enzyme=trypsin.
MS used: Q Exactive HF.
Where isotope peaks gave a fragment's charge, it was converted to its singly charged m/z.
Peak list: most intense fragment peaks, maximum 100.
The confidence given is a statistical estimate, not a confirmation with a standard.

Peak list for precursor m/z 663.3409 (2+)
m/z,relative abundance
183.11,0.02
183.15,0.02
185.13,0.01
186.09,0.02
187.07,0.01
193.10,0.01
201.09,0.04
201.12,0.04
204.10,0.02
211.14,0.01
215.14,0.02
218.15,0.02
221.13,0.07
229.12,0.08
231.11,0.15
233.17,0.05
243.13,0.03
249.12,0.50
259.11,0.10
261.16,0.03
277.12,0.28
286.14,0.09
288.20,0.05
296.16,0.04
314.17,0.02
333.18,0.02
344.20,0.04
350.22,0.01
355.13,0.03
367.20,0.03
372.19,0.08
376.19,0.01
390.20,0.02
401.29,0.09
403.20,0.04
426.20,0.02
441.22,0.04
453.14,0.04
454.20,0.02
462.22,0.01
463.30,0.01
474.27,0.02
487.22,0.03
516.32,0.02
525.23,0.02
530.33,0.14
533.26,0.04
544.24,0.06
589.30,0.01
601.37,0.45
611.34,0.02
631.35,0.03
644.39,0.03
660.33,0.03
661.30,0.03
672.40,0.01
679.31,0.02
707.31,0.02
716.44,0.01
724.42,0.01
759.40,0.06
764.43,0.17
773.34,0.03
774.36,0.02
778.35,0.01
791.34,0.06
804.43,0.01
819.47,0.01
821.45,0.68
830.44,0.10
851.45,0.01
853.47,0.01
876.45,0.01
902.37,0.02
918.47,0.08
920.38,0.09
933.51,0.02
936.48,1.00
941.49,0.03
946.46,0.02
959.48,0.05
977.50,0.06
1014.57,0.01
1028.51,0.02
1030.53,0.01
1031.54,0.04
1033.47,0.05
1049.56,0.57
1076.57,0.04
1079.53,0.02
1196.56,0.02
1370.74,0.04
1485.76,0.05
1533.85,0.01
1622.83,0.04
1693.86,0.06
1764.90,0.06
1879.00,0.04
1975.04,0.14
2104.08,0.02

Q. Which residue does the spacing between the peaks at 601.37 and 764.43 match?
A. Between the peaks lies a gap of 163.06, matching tyrosine (Y), for which the residue mass is 163.06.

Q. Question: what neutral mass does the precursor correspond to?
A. M = (m/z − 1.00728) × 2 = 1324.667 Da.

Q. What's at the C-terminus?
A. R, arginine.

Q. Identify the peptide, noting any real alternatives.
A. EFLDGYAELLR
P(correct): 0.99

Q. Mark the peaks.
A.
- y2, 288.20
- y3, 401.29
- y4, 530.33
- y5, 601.37
- y6, 764.43
- y7, 821.45
- y8, 936.48
- y9, 1049.56
- b2, 277.12
- b3, 390.20
- y7-NH3, 804.43
- y8-H2O, 918.47
- b2-H2O, 259.11
- b3-H2O, 372.19
- b4-H2O, 487.22
- b5-H2O, 544.24
- b6-H2O, 707.31
- b7-H2O, 778.35
- a2, 249.12
- AE internal, 201.09
- LD-CO internal, 201.12
- EL-CO internal, 215.14
- LD internal, 229.12
- FL-CO internal, 233.17
- EL internal, 243.13
- FL internal, 261.16
- LDG internal, 286.14
- FLD internal, 376.19

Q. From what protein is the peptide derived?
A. GlmZ(SRNA)-inactivating NTPase (SRIMR7_31400, A0ABY3ZE02), residues 266 to 276.